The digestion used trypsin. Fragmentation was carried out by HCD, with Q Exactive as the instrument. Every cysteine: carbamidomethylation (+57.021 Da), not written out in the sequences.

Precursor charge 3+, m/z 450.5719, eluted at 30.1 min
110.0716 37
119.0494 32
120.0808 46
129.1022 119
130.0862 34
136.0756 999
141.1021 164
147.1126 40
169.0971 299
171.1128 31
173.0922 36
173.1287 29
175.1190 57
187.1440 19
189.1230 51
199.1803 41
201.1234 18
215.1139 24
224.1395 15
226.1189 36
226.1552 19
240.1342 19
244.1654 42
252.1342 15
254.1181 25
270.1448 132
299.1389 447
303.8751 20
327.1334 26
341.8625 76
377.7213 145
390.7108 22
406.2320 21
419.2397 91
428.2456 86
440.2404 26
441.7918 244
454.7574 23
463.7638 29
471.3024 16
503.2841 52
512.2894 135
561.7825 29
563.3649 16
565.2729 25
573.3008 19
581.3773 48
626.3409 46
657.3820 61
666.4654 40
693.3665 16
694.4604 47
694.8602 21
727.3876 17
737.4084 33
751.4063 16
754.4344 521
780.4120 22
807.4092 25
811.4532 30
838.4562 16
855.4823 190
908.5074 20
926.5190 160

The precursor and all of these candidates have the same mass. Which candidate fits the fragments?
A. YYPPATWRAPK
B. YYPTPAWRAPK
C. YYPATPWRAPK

C: YYPATPWRAPK. Count the b and y ions that match: 8 for A, 8 for B and 12 for C.

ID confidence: firm
Assigned peaks: 129.1022 y1-H2O, 130.0862 y1-NH3, 136.0756 imm. Y, 141.1021 internal PA-CO, 147.1126 y1, 169.0971 internal PA, 173.0922 internal AT, 226.1552 y2-H2O, 244.1654 y2, 252.1342 internal PAT-H2O, 270.1448 internal PAT, 299.1389 a2, 327.1334 b2, 341.8625 y9+++, 377.7213 y6++, 419.2397 y7-H2O++, 428.2456 y7++, 440.2404 internal PWR, 454.7574 y8-H2O++, 463.7638 y8++, 471.3024 y4, 503.2841 y9-H2O++, 512.2894 y9++, 657.3820 y5, 737.4084 y6-NH3, 754.4344 y6, 838.4562 y7-NH3, 855.4823 y7, 908.5074 y8-H2O, 926.5190 y8